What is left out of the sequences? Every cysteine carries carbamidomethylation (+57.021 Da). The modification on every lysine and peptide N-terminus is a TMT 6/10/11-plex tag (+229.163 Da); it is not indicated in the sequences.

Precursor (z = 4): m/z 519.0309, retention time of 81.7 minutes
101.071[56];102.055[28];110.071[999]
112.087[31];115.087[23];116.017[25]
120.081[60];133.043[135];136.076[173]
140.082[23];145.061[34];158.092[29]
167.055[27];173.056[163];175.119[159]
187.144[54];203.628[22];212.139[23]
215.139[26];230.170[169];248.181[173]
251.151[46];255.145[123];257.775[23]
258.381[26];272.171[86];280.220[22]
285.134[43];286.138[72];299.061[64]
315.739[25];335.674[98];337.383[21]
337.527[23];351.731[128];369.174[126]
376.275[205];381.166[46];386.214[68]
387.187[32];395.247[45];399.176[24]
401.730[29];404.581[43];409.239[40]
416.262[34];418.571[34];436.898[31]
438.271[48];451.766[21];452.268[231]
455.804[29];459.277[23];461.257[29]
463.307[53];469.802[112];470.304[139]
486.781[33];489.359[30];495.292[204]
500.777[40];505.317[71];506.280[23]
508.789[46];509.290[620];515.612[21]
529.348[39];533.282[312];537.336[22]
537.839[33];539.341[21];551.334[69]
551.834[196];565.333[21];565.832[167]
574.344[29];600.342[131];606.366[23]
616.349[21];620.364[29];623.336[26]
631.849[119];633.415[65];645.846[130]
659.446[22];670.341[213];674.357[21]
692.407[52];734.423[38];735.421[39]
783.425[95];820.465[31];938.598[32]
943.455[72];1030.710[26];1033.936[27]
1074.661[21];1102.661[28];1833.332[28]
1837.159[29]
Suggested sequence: KDSNNLCLHFNPR
P(correct): 99%
Precursor error: -2.2 ppm
Share of listed intensity explained: 52%
Backbone bonds with an ion: 11 of 12
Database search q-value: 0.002
Source protein: Galectin-1 (Lgals1, P16045)
Residues: 37-49
Organism: Mus musculus
Specificity: one end was not made by the enzyme
Order not shown by the fragments: K1-D2
Fragment assignments: {"Imm-H": 110.071, "Imm-R-NH3": 112.087, "Imm-F": 120.081, "Imm-C(cam)": 133.043, "y1-NH3": 158.092, "y1": 175.119, "whole tag": 230.170, "int(LH)": 251.151, "y2-NH3": 255.145, "y2": 272.171, "int(HF)": 285.134, "y5++": 335.674, "b2++": 351.731, "y3": 386.214, "b3++": 395.247, "int(HFN)": 399.176, "b4++": 452.268, "b5-NH3++": 500.777, "b5++": 509.290, "y4": 533.282, "b6++": 565.832, "b7++": 645.846, "y5": 670.341, "y6": 783.425, "y7": 943.455}

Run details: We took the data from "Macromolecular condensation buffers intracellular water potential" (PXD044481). Sample species: Mus musculus. Sample details: material: primary lung fibroblasts; tmt channels: control, hypoosmotic, hyperosmotic, low temperature, high temperature (duplicates) mixed in one run. Proteins were proteolysed with trypsin. The fragmentation method was HCD, and the measurements were made on Q Exactive.